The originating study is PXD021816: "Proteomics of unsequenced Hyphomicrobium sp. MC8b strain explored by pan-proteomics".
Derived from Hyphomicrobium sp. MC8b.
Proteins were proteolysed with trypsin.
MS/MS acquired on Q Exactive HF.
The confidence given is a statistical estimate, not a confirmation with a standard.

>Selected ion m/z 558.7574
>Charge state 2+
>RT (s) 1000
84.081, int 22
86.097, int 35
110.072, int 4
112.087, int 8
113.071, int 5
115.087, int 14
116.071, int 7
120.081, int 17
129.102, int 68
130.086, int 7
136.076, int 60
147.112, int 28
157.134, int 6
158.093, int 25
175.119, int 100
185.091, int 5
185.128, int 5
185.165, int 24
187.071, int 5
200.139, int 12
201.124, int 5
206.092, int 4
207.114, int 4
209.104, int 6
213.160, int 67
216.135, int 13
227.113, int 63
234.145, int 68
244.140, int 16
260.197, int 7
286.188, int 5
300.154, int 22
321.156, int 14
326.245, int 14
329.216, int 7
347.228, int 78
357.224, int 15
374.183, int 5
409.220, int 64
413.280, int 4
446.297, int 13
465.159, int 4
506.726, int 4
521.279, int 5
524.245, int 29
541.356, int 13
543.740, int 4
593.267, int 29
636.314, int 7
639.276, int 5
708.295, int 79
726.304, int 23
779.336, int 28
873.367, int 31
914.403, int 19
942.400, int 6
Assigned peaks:
175.119,y(1)
409.220,y(3)
524.245,y(4)
639.276,y(5)
726.304,y(6)
873.367,y(7)
244.140,b(2)
593.267,b(5)
708.295,b(6)
779.336,b(7)
942.400,b(8)
158.093,y(1)-NH3
321.156,y(2)-NH3
506.726,y(8)-NH3^2+
227.113,b(2)-NH3
374.183,b(3)-NH3
914.403,a(8)
187.071,int DA
465.159,int FSDD
112.087,imm(R-NH3)
120.081,imm(F)
136.076,imm(Y)
Peptide candidates:
1. SRFSDDAYR [0.99]
Mods: none
Cleavages seen: 7 of 8
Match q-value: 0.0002